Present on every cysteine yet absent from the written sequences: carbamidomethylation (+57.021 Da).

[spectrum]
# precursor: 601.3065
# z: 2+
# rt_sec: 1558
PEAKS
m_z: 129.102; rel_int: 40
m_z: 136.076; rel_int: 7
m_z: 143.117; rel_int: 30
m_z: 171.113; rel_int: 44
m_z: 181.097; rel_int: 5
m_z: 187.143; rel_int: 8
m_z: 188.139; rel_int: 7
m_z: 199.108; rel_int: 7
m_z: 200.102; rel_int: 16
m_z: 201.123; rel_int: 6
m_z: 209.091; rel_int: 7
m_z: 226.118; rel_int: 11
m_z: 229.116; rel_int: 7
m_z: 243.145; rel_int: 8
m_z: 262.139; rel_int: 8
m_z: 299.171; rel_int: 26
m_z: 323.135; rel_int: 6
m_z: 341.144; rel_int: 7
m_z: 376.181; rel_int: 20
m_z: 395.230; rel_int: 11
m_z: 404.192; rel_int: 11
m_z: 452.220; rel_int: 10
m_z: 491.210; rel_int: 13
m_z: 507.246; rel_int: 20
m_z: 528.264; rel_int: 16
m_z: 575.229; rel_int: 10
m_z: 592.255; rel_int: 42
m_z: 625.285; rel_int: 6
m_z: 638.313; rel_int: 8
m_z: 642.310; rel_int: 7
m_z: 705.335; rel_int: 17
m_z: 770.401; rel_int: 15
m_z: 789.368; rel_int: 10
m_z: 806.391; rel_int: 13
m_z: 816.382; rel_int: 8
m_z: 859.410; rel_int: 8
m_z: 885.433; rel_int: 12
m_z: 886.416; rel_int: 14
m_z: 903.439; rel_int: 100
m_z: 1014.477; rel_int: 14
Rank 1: VAQPTITDNKD
Match confidence: very strong, 99%
Modified residues: none
Calculated monoisotopic mass: 1200.5986 Da
Precursor mass error: -0.2 ppm
Backbone bonds with an ion: 8 of 10
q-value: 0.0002
Taxon: Homo sapiens
Termini: one end was not made by the enzyme
Labelled peaks: {"143.117": "a2", "171.113": "b2", "181.097": "int(PT-H2O)", "199.108": "int(PT)", "200.102": "int(AQ)", "226.118": "int(QP)", "243.145": "int(NK)", "262.139": "y2", "299.171": "b3", "376.181": "y3", "452.220": "y8²⁺", "491.210": "y4", "507.246": "y9-H2O²⁺", "528.264": "int(PTITD)", "575.229": "y5-NH3", "592.255": "y5", "642.310": "int(PTITDN)", "705.335": "y6", "789.368": "y7-NH3", "806.391": "y7", "885.433": "y8-H2O", "886.416": "y8-NH3", "903.439": "y8", "1014.477": "y9-NH3"}

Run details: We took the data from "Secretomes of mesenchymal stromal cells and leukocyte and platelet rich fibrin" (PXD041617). The sample derives from Homo sapiens. Conditions of this sample: material: L-PRF conditioned medium; extract: conditioned medium, 3 kDa ultrafiltration. Proteins were proteolysed with trypsin. Instrument used: LTQ Orbitrap Elite. Fragmentation used: HCD.